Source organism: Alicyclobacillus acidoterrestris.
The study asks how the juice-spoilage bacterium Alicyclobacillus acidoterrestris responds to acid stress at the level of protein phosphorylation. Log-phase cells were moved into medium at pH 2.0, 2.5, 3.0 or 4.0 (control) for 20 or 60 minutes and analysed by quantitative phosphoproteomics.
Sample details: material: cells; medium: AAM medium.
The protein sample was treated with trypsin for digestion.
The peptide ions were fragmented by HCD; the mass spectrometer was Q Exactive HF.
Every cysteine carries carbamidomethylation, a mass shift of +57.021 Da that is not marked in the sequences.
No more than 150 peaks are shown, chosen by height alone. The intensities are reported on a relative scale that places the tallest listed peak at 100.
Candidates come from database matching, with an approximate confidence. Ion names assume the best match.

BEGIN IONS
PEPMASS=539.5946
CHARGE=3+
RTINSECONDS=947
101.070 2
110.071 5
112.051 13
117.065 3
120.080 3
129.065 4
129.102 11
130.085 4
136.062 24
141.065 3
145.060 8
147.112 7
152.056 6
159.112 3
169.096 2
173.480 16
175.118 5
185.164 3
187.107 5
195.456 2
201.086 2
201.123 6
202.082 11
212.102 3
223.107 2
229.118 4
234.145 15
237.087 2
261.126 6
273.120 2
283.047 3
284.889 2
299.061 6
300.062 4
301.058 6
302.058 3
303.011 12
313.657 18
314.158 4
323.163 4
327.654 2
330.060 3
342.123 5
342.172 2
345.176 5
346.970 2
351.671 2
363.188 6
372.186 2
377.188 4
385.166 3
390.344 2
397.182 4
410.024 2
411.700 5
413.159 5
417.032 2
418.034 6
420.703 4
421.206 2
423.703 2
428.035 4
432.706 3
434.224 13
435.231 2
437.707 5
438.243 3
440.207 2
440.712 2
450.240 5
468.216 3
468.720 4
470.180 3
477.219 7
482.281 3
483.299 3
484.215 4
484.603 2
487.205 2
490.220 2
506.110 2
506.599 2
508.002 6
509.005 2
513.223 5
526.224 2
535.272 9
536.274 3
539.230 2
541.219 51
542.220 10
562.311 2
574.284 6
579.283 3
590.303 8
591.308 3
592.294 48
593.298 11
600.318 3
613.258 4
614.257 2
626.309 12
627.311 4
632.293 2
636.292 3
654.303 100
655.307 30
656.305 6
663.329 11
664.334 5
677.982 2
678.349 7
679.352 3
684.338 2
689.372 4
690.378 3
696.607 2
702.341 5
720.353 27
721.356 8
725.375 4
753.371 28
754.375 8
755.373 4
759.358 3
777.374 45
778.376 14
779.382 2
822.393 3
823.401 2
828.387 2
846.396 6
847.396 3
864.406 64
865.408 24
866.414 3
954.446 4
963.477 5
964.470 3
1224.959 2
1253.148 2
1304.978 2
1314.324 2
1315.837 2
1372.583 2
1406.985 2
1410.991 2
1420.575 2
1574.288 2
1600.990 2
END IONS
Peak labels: 101.07: internal AG-CO; 110.07: imm(H); 117.07: internal SG-CO; 129.07: internal AG; 129.10: y1-H2O+; 130.09: y1-NH3+; 141.07: b2-CH4SO+; 145.06: internal SG; 147.11: y1+; 159.11: internal VS-CO; 169.10: internal VS-H2O; 187.11: internal VS; 201.09: internal AE; 202.08: internal SGG; 234.15: y2+; 273.12: internal SGGA; 323.16: y7-H2O++; 327.65: b7++; 342.12: b3+; 345.18: y3-H2O+; 351.67: y8-H2O++; 363.19: y3+; 377.19: b8++; 385.17: a4+; 411.70: b9-H2O++; 413.16: b4+; 420.70: b9++; 421.21: b9++ isotope; 423.70: y10-H2O++; 432.71: y10++; 434.22: y4+; 435.23: y4+ isotope; 440.21: b10-H2O++; 440.71: b10-H2O++ isotope; 468.72: b11-H2O++; 470.18: b5+; 477.22: b6-CH4SO+; 513.22: a6+; 535.27: y5+; 536.27: y5+ isotope; 541.22: b6+; 542.22: b6+ isotope; 574.28: y6-H2O+; 590.30: b7-CH4SO+; 591.31: b7-CH4SO+ isotope; 592.29: y6+; 593.30: y6+ isotope; 626.31: a7+; 627.31: a7+ isotope; 636.29: b7-H2O+; 654.30: b7+; 655.31: b7+ isotope; 656.31: b7+ 2nd isotope; 663.33: y7+; 664.33: y7+ isotope; 689.37: b8-CH4SO+; 690.38: b8-CH4SO+ isotope; 702.34: y8-H2O+; 720.35: y8+; 721.36: y8+ isotope; 725.38: a8+; 753.37: b8+; 754.38: b8+ isotope; 755.37: b8+ 2nd isotope; 759.36: y9-H2O+; 777.37: y9+; 778.38: y9+ isotope; 779.38: y9+ 2nd isotope; 822.39: b9-H2O+; 823.40: b9-H2O+ isotope; 846.40: y10-H2O+; 847.40: y10-H2O+ isotope; 864.41: y10+; 865.41: y10+ isotope; 866.41: y10+ 2nd isotope; 954.45: b11+; 963.48: y11+
Hits:
- M(ox)GHAGAIVSGGAGTAESK 95%
Modified residues: oxidation on M1
Explained intensity: 73%
Bonds covered: 15 of 17
Protein's organism: Alicyclobacillus acidoterrestris
Observed mass: 1615.762 Da
Order not fixed by the main ion series: M1-H3